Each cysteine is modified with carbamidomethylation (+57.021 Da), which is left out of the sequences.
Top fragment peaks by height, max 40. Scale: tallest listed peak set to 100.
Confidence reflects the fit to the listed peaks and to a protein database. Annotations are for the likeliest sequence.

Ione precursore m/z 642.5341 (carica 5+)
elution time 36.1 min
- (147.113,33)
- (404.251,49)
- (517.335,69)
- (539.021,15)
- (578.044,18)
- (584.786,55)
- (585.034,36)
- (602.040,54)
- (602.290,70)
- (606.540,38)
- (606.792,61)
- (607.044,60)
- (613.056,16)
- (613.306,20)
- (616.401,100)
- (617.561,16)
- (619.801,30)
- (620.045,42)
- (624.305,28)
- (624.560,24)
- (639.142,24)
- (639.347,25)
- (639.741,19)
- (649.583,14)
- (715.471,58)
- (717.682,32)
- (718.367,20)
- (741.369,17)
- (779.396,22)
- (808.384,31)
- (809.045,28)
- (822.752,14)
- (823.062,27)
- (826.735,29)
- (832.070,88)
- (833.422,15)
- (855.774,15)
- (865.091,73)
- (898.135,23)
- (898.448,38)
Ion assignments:
- y1 +K, 147.113
- y4 +SAV, 404.251
- y5 +L, 517.335
- y6 +V, 616.401
- y7 +V, 715.471
- b18^3, 717.682
- b19^3 +A, 741.369
- b21^3 +NS, 808.384
- b22^3 +A, 832.070
- b23^3 +V, 865.091
What it could be:
1) DDREAQSICERVTPRLSHANSAVVLSAVK (prob. 90%)
Mods: only the fixed ones | Elemental formula: C133H226N44O46S | Calculated monoisotopic mass: 3207.6419 Da | Mass error: -2.4 ppm | Explained intensity: 38% | Order not shown by the fragments: D1-H18, N20-S21, S26-V28

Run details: Taxon: Homo sapiens. The peptides come from proteins digested with trypsin. Ion dissociation was performed by HCD.